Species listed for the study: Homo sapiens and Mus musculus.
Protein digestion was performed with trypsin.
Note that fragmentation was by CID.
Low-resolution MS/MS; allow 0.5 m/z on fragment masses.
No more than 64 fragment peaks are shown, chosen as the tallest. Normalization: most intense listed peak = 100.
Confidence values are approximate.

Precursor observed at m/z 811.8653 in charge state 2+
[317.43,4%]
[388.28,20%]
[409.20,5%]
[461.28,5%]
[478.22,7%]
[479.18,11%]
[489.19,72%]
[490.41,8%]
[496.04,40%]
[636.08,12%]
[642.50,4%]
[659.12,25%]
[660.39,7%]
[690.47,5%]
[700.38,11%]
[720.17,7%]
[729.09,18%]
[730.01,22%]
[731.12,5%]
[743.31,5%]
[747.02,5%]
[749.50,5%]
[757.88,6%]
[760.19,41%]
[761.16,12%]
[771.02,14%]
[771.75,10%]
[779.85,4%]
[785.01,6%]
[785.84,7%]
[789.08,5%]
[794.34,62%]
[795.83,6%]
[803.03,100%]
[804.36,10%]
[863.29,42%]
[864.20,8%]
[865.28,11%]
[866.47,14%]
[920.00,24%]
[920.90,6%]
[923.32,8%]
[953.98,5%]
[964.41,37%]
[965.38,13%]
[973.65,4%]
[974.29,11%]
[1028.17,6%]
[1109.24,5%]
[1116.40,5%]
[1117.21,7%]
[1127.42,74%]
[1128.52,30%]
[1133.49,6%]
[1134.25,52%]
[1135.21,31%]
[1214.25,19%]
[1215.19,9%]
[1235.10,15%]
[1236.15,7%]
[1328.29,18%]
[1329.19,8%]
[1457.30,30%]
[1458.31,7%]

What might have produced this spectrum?
1. (+229.16)-SATPNYTYSNEM(+15.99): 99%

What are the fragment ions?
803.03 → prec-H2O²⁺
1127.42 → b8
489.19 → b3
1134.25 → y9
863.29 → b6
760.19 → y6
496.04 → y4
964.41 → b7
1135.21 → y9 13C
1128.52 → b8 13C
659.12 → y5
388.28 → b2
965.38 → b7 13C
761.16 → y6 13C
700.38 → b5
864.20 → b6 13C
923.32 → y7
1117.21 → y9-NH3
1116.40 → y9-H2O
461.28 → a3
409.20 → y3